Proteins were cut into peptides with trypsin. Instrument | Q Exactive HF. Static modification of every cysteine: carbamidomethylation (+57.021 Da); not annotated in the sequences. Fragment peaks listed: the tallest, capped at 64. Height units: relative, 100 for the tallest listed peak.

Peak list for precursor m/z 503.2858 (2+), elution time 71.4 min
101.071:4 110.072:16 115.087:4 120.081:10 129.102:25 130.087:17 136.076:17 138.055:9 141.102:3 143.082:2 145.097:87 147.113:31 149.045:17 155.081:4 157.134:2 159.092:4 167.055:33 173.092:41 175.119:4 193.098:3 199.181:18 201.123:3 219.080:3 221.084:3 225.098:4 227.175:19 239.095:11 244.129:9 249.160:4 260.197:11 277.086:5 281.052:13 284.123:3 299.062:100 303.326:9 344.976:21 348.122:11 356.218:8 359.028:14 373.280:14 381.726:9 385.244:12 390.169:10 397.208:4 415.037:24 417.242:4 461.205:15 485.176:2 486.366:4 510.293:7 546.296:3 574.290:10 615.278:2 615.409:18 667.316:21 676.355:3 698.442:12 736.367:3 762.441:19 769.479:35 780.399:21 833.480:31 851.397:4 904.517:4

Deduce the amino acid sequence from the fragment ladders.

From precursor m/z 503.2858 and charge 2+, the neutral mass comes to 1004.557 Da.

y ions in order from the C-terminus, measured from water plus a proton (19.018):
y1 147.113: +128.095 = K
y2 260.197: +113.084 = L/I
y3 373.280: +113.083 = L/I
y4 486.366: +113.086 = L/I
y5 615.409: +129.043 = E
y6 762.441: +147.032 = M(+15.99)
y7 833.480: +71.039 = A
y8 904.517: +71.037 = A
Gap between the last y ion and the whole peptide (MH+): 101.05 = T

From the N-terminus, the b series, with one proton (1.007) as its origin:
b2 173.092: +172.085 = a gap consistent with A + T
b3 244.129: +71.037 = A

The match is TAAM[+15.9949]EILIK (calculated mass 1004.558 Da). These steps cannot tell L from I.

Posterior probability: 0.99
Annotated peaks: 145.097 a2 | 173.092 b2 | 769.479 y7-CH4SO | 833.480 y7 | 147.113 y1 | 129.102 y1-H2O | 762.441 y6 | 615.409 y5 | 130.087 y1-NH3 | 461.205 internal AM[+15.9949]EI | 373.280 y3 | 385.244 y7-CH4SO^2 | 698.442 y6-CH4SO | 260.197 y2 | 348.122 internal AM[+15.9949]E | 390.169 internal M[+15.9949]EI | 244.129 b3 | 381.726 y6^2 | 356.218 internal EIL | 486.366 y4 | 904.517 y8 | 155.081 b2-H2O | 417.242 y7^2 | 615.278 b6-H2O